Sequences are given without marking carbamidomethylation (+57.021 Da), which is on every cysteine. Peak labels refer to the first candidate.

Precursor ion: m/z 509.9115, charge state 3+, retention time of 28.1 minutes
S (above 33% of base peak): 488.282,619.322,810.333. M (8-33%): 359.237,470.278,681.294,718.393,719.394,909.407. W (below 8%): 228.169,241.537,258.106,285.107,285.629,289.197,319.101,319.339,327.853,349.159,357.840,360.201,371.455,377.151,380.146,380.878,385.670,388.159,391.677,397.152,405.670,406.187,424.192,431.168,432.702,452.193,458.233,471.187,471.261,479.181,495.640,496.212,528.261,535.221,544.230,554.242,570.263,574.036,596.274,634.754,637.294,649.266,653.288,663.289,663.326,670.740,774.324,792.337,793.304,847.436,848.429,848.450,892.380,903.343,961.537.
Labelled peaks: {"359.237": "y3", "488.282": "y4", "619.322": "y5", "718.393": "y6", "847.436": "y7", "452.193": "b4", "681.294": "b6", "810.333": "b7", "405.670": "b7^2+", "909.407": "b8", "470.278": "y4-H2O", "471.261": "y4-NH3", "535.221": "b5-H2O", "663.289": "b6-H2O", "792.337": "b7-H2O", "793.304": "b7-NH3", "397.152": "b7-NH3^2+", "892.380": "b8-NH3", "424.192": "a4", "258.106": "int. QE", "496.212": "int. HTQE"}
First choice: DAQHTQEVMEALR, 99%
Chemical formula: C62H102N20O23S
Backbone bonds with an ion: 6 of 12
From protein: L-threonine dehydratase catabolic TdcB (CCNA_03750, A0A0H3CE74)
Location: 379-391
Neutral mass: 1526.713 Da

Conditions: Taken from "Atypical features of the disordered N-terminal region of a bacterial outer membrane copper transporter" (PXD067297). Taxon: Caulobacter vibrioides NA1000. Sample conditions: strain: NA1000; medium: PYE. Proteolysis: trypsin. MS/MS acquired on timsTOF Pro.